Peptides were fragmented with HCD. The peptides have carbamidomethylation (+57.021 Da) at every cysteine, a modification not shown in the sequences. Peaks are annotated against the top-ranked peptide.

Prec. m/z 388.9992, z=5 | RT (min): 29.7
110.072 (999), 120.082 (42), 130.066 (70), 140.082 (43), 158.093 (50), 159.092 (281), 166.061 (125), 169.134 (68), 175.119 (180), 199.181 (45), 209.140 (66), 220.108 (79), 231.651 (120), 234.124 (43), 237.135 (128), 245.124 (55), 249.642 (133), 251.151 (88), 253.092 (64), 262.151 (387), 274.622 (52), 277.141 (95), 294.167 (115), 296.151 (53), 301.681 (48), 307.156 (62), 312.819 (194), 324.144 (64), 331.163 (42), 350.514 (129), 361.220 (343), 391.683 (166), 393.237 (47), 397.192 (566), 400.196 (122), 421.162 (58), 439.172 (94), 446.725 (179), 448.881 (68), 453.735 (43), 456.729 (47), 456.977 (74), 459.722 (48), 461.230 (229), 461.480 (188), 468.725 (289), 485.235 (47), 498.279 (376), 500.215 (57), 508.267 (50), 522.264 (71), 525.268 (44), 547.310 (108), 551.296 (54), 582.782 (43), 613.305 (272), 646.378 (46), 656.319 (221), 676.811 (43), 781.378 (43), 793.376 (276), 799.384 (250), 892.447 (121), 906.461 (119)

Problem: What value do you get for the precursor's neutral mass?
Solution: The expression (m/z − 1.00728) × 5 evaluates to 1939.960 Da.

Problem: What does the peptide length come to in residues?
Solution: Length: 16 residues.

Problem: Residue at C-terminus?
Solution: Arginine (R)

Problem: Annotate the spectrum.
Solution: 175.119 -> y1+; 262.151 -> y2+; 361.220 -> y3+; 498.279 -> y4+; 249.642 -> y4++; 613.305 -> y5+; 307.156 -> y5++; 799.384 -> y6+; 400.196 -> y6++; 468.725 -> y7++; 312.819 -> y7+++; 525.268 -> y8++; 350.514 -> y8+++; 582.782 -> y9++; 676.811 -> y11++; 237.135 -> b2+; 393.237 -> b3+; 646.378 -> b6+; 892.447 -> b8+; 446.725 -> b8++; 158.093 -> y1-NH3+; 245.124 -> y2-NH3+; 781.378 -> y6-H2O+; 391.683 -> y6-NH3++; 459.722 -> y7-H2O++; 656.319 -> b11-NH3++; 209.140 -> a2+; 251.151 -> int. IH; 253.092 -> int. DH; 294.167 -> int. HR; 296.151 -> int. HW-CO; 324.144 -> int. HW; 439.172 -> int. HWD; 500.215 -> int. PVGMD; 110.072 -> immonium H; 159.092 -> immonium W

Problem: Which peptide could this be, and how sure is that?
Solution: VHRPVGMDIHWDHVSR [99%]